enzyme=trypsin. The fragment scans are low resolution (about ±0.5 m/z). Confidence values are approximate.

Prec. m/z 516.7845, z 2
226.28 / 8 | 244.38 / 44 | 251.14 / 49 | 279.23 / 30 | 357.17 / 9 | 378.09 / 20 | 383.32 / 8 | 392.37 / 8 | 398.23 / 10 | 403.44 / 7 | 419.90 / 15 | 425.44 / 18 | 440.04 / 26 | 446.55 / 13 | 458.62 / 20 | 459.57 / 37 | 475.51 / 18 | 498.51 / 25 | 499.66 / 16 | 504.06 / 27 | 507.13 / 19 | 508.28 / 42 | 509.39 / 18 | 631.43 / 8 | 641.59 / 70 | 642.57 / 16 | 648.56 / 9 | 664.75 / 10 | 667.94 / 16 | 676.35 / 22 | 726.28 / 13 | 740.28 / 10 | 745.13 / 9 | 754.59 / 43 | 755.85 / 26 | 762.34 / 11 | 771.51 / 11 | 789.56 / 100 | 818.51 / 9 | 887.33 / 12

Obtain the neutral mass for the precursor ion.
1031.554 Da, found by subtracting 1.00728 from the m/z and multiplying the difference by 2.

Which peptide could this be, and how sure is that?
DYLHFIPK 99%

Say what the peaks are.
y2-H2O 226.28
y2 244.38
a2 251.14
b2 279.23
y3 357.17
y6 2+ 378.09
b3 392.37
y7 2+ 459.57
y5 641.59
y5 isotope 642.57
b5 676.35
y6 754.59
b6-H2O 771.51
b6 789.56

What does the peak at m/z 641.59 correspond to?
That's y5 at m/z 641.59, in other words the last 5 residues (HFIPK), charge 1+.

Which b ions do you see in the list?
b2, b3, b5 and b6.

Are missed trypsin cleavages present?
Zero missed sites.